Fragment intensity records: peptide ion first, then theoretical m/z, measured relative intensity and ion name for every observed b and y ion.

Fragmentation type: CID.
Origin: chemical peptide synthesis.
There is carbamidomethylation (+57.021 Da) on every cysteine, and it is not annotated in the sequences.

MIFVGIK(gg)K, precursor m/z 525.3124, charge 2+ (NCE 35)
245.132,0.29 <b2>
389.251,0.08 <y2>
392.200,0.26 <b3>
403.250,0.21 <y6^2>
459.792,0.05 <y7^2>
491.269,0.19 <b4>
502.335,0.11 <y3>
548.290,0.05 <b5>
559.356,0.65 <y4>
658.425,0.30 <y5>
661.374,0.04 <b6>
805.493,1.00 <y6>
903.512,0.06 <b7>
918.577,0.04 <y7>

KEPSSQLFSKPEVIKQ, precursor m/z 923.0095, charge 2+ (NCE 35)
275.171,0.04 <y2>
355.198,0.01 <b3>
388.255,0.05 <y3>
442.230,0.02 <b4>
487.324,0.03 <y4>
529.262,0.02 <b5>
657.320,0.06 <b6>
658.882,0.01 <y11^2>
702.398,0.03 <y12^2>
713.419,0.30 <y6>
729.385,0.08 <b13^2>
745.914,0.02 <y13^2>
770.404,0.12 <b7>
785.927,0.48 <b14^2>
794.441,0.96 <y14^2>
841.514,0.22 <y7>
849.975,1.00 <b15^2>
858.962,0.27 <y15^2>
928.546,0.06 <y8>
1004.505,0.11 <b9>
1075.615,0.19 <y9>
1132.600,0.34 <b10>
1188.699,0.10 <y10>
1316.757,0.03 <y11>
1358.695,0.06 <b12>
1403.789,0.03 <y12>
1457.763,0.13 <b13>
1490.821,0.02 <y13>
1570.848,0.21 <b14>
1587.874,0.09 <y14>
1698.943,0.01 <b15>

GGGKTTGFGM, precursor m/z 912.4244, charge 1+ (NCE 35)
300.167,0.04 <b4>
354.148,0.01 <y3>
401.214,0.13 <b5>
411.170,0.02 <y4>
502.262,0.19 <b6>
512.217,0.04 <y5>
559.283,0.22 <b7>
613.265,0.14 <y6>
706.352,1.00 <b8>
741.360,0.09 <y7>
763.373,0.51 <b9>
798.381,0.14 <y8>
855.403,0.02 <y9>

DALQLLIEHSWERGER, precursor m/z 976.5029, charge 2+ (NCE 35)
361.183,0.03 <y3>
428.214,0.02 <b4>
517.284,0.04 <y4>
528.752,0.05 <y8^2>
541.298,0.05 <b5>
646.327,0.02 <y5>
653.843,0.01 <b11^2>
654.382,0.05 <b6>
706.357,0.03 <y11^2>
762.900,0.05 <y12^2>
767.466,0.03 <b7>
796.415,0.01 <b13^2>
826.929,0.03 <y13^2>
832.406,0.03 <y6>
883.471,0.05 <y14^2>
889.447,0.07 <b15^2>
896.509,0.03 <b8>
919.438,1.00 <y7>
1033.568,0.03 <b9>
1056.497,0.19 <y8>
1120.600,0.03 <b10>
1185.540,0.03 <y9>
1298.624,0.03 <y10>
1306.679,0.02 <b11>
1411.708,0.02 <y11>
1435.722,0.11 <b12>
1591.823,0.03 <b13>
1777.887,0.10 <b15>

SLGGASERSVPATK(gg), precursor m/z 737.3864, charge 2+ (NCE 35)
261.156,0.06 <y1>
362.203,0.14 <y2>
433.241,0.01 <y3>
530.293,0.79 <y4>
629.362,0.01 <y5>
637.328,0.06 <y12^2>
716.394,0.02 <y6>
758.379,0.02 <b8>
845.411,0.02 <b9>
872.495,0.02 <y7>
944.480,1.00 <b10>
1001.537,0.01 <y8>
1041.532,0.01 <b11>
1088.569,0.03 <y9>
1112.569,0.11 <b12>
1213.617,0.10 <b13>
1273.650,0.01 <y12>

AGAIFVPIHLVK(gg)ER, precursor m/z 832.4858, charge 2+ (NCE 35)
313.187,0.02 <b4>
460.255,0.10 <b5>
546.299,0.04 <y3>
553.327,0.08 <y8^2>
559.324,0.08 <b6>
559.840,0.02 <b11^2>
602.862,0.08 <y9^2>
645.368,0.06 <y4>
676.396,0.08 <y10^2>
680.909,0.01 <b12^2>
732.938,0.04 <y11^2>
758.452,0.06 <y5>
768.456,0.02 <y12^2>
769.461,0.01 <b8>
796.967,0.01 <y13^2>
895.511,0.07 <y6>
906.520,0.02 <b9>
1008.595,0.02 <y7>
1019.604,0.03 <b10>
1105.648,1.00 <y8>
1118.672,0.02 <b11>
1204.716,0.11 <y9>
1351.784,0.07 <y10>
1489.853,0.01 <b13>

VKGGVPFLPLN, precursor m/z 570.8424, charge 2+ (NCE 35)
228.171,0.02 <b2>
246.145,0.03 <y2>
342.214,0.12 <b4>
343.198,0.54 <y3>
399.747,0.02 <b8^2>
441.282,0.66 <b5>
448.274,0.04 <b9^2>
456.282,0.11 <y4>
504.816,0.09 <b10^2>
521.308,0.07 <y10^2>
538.335,0.06 <b6>
603.350,0.02 <y5>
685.403,0.10 <b7>
700.403,1.00 <y6>
798.487,0.93 <b8>
799.471,0.26 <y7>
895.540,0.03 <b9>
913.514,0.11 <y9>
1008.624,0.21 <b10>

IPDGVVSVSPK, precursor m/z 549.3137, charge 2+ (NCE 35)
211.144,0.02 <b2>
244.166,0.03 <y2>
326.171,0.02 <b3>
331.198,0.04 <y3>
482.261,0.03 <b5>
492.772,1.00 <y10^2>
517.298,0.07 <y5>
581.329,0.02 <b6>
616.366,0.16 <y6>
715.435,0.02 <y7>
772.456,0.08 <y8>
887.483,0.16 <y9>
984.536,0.09 <y10>